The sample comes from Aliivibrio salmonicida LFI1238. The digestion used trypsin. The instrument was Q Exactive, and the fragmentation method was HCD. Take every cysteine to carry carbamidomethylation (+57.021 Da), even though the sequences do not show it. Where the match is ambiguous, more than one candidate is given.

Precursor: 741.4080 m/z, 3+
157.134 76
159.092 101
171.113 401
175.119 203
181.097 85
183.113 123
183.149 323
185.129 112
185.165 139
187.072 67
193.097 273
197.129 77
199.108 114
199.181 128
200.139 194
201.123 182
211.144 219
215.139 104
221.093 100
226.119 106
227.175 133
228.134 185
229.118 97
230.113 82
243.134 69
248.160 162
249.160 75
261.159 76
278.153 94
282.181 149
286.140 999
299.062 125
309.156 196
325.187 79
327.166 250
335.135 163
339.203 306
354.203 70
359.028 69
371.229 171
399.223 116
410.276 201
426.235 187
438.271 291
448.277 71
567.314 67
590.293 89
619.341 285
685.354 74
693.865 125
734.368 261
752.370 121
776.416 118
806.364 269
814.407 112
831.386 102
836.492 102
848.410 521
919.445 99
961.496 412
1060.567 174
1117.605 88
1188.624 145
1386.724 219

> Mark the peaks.
ion	m/z
b2	171.113
AGV internal	228.134
y2	248.160
PIA internal	282.181
b3	286.140
PTQ-18 internal	309.156
AGVP internal	325.187
PTQ internal	327.166
PIAG internal	339.203
a4	371.229
b4	399.223
VPTQ internal	426.235
PIAGV internal	438.271
y4	448.277
y6	619.341
y13-17^2	685.354
y13^2	693.865
y7	734.368
y8-17	831.386
b9	836.492
y8	848.410
y9	961.496
y10	1060.567
y11	1188.624
y13	1386.724

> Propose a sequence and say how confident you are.
GLDLPIAGVPTQVINDGNSITK 0.99

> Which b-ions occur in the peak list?
b2, b3, b4 and b9.

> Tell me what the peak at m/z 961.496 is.
Identity of m/z 961.496: y9 - the last 9 residues (INDGNSITK), charge 1+.

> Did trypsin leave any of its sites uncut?
Count: 0.

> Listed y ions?
y2, y4, y6, y7, y8, y9, y10, y11 and y13.